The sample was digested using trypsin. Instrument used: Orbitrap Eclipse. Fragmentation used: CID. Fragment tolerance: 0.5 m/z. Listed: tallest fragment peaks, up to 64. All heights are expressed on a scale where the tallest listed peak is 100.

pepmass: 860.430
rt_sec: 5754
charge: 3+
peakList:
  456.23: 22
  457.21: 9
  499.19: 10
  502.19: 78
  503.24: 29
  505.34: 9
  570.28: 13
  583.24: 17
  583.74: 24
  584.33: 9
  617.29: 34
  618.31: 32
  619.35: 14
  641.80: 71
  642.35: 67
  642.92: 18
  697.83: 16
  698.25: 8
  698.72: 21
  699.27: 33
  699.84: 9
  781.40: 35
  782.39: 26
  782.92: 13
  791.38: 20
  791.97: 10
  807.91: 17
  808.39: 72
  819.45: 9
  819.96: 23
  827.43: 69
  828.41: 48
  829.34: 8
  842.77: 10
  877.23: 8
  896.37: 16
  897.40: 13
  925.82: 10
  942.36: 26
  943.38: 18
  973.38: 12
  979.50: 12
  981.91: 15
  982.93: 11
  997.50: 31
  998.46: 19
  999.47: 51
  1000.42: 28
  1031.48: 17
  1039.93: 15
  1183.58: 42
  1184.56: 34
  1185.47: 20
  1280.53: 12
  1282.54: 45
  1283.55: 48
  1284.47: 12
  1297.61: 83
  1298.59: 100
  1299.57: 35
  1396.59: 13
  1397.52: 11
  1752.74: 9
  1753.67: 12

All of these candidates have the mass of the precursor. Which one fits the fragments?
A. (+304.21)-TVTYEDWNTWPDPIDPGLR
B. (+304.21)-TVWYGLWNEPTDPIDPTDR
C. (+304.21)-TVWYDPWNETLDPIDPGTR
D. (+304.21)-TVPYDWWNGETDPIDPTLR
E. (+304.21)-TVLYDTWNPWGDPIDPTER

E: (+304.21)-TVLYDTWNPWGDPIDPTER. Matched b and y fragment ions: 3 for A, 1 for B, 1 for C, 1 for D and 21 for E.

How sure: very high
Assignments:
m/z 499.19: b6++
m/z 502.19: y4+
m/z 503.24: y4+ M+1
m/z 505.34: b2+
m/z 617.29: y5+
m/z 641.80: y11++
m/z 697.83: b9++
m/z 699.27: y12++
m/z 781.40: b4+
m/z 782.92: y13-H2O++
m/z 791.38: b10++
m/z 791.97: y13++
m/z 819.45: b11++
m/z 827.43: y7+
m/z 842.77: y14++
m/z 877.23: b12++
m/z 896.37: b5+
m/z 925.82: b13++
m/z 942.36: y8+
m/z 943.38: y8+ M+1
m/z 979.50: b6-H2O+
m/z 981.91: b14++ or y16++
m/z 997.50: b6+
m/z 998.46: b6+ M+1
m/z 999.47: y9+
m/z 1000.42: y9+ M+1
m/z 1039.93: b15++
m/z 1183.58: b7+
m/z 1184.56: b7+ M+1
m/z 1280.53: b8-NH3+
m/z 1282.54: y11+
m/z 1297.61: b8+
m/z 1396.59: y12+
m/z 1397.52: y12+ M+1
m/z 1752.74: b12+
m/z 1753.67: b12+ M+1